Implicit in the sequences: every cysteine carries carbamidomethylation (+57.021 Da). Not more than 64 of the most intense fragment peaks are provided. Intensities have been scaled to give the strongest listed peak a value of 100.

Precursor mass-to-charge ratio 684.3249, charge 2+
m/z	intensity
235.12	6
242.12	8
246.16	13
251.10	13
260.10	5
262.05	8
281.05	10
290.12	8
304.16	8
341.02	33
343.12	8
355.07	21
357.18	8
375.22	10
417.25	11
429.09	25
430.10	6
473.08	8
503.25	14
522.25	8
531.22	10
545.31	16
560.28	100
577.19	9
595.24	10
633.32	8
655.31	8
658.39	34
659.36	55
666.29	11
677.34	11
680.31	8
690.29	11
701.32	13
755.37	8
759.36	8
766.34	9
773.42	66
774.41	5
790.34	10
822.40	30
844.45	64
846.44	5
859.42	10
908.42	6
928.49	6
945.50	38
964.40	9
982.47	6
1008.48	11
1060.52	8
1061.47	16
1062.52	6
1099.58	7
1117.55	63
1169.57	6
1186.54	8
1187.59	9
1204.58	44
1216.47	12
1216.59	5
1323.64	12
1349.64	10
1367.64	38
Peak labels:
| m/z | ion |
|---|---|
| 304.16 | y2 |
| 417.25 | y3 |
| 545.31 | y4 |
| 658.39 | y5 |
| 773.42 | y6 |
| 844.45 | y7 |
| 945.50 | y8 |
| 1060.52 | y9 |
| 1117.55 | y10 |
| 1204.58 | y11 |
| 251.10 | b2 |
| 595.24 | b6 |
| 928.49 | y8-NH3 |
| 522.25 | y9-NH3++ |
| 290.12 | b3-H2O |
| 1367.64 | precursor |
| 357.18 | internal DLQ |
Interpretation: YSGDTADLQLER, 99%
Modified residues: none
Elemental formula: C57H90N16O23
Monoisotopic mass: 1366.6365 Da
Intensity explained: 41%
Cleavages seen: 10 of 11
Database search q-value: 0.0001
Measured neutral mass: 1366.635 Da

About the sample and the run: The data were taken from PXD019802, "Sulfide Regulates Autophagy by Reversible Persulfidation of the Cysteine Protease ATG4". The sample is from Arabidopsis thaliana. Sample conditions: genotype: wild type; material: leaf; treatment: abscisic acid; time: 3 h; medium: soil; extract: persulfidated proteins (tag-switch, streptavidin enrichment). Protease used: trypsin. Instrument = TripleTOF 5600.